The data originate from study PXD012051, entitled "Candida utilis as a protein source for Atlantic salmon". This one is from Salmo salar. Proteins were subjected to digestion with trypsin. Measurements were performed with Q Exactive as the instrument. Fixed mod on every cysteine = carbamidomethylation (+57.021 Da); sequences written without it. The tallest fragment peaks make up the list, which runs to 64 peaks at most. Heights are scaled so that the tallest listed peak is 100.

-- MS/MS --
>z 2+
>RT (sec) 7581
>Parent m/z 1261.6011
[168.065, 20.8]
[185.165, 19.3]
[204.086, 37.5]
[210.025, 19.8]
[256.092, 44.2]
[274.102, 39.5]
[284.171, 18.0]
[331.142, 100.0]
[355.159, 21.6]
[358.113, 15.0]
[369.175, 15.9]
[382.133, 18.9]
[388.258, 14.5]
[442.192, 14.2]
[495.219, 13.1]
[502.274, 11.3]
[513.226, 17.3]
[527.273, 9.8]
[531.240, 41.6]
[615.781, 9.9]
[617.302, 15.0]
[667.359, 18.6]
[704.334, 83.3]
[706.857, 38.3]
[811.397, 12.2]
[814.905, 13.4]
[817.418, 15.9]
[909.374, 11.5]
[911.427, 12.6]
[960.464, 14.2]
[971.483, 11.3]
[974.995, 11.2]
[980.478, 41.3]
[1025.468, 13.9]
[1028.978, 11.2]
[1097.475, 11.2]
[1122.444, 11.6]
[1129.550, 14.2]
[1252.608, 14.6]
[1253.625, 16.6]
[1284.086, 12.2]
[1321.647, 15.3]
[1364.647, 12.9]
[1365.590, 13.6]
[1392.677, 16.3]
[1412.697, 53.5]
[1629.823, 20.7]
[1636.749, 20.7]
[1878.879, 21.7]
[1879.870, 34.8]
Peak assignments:
284.171 y2 +HK
502.274 y4 +AF
617.302 y5 +D
704.334 y6 +S
817.418 y7 +I
980.478 y8 +Y
1321.647 y11 +NNL
1392.677 y12 +A
1636.749 y14 +DE
1878.879 y16 +LE
274.102 b3 +DAS
531.240 b6 +LSG
256.092 b3-H2O
369.175 b4-H2O
513.226 b6-H2O
1879.870 y16 13C
ID: DASLSGILEDEANNLYISDAFHK
Chance of being right: 99%
Modified residues: none; Theoretical neutral mass: 2521.1973 Da; Cleavages seen: 12 of 22; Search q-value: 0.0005; Organism: Salmo salar; Measured neutral mass: 2521.188 Da; Residues the ladder does not order: D1-S3, L4-G6, L8-E9, D10-E11, N13-L15, A20-F21, H22-K23